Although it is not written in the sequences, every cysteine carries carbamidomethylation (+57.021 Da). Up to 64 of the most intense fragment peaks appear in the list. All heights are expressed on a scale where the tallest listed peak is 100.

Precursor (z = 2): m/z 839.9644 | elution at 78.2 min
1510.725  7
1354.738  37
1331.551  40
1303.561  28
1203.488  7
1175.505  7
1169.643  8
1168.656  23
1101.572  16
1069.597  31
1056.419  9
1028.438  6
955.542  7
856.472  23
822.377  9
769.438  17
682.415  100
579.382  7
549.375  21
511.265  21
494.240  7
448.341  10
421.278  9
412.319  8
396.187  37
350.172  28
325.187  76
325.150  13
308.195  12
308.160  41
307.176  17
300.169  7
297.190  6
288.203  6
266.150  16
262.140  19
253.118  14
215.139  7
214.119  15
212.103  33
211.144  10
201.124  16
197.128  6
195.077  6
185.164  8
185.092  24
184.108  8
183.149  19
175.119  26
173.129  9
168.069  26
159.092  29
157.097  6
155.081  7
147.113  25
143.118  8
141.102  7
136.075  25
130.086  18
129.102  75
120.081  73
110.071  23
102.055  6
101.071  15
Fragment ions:
| m/z | ion |
|---|---|
| 262.140 | y2 |
| 682.415 | y6 |
| 769.438 | y7 |
| 856.472 | y8 |
| 955.542 | y9 |
| 1069.597 | y10 |
| 1168.656 | y11 |
| 1354.738 | y12 |
| 212.103 | b2 |
| 325.187 | b3 |
| 511.265 | b4 |
| 195.077 | b2-NH3 |
| 307.176 | b3-H2O |
| 308.160 | b3-NH3 |
| 494.240 | b4-NH3 |
| 184.108 | a2 |
| 297.190 | a3 |
| 308.195 | PPL internal |
| 421.278 | PPLL internal |
| 549.375 | PPLLK internal |
| 159.092 | W immonium |
Sequence: NPIWVNVSSPPLLKD (confidence 0.99)
Molecular formula: C78H123N19O22
Theoretical neutral mass: 1677.9090 Da
Source protein: Aldo-keto reductase family 1 member D1 (AKR1D1, P51857)
Order not fixed by the main ion series: N1-P2, P10-L13, K14-D15

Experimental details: Taxonomy: Homo sapiens. Conditions of this sample: material: liver tissue; method: LC-MS/MS, Q Exactive HF. Peptide fragmentation: HCD.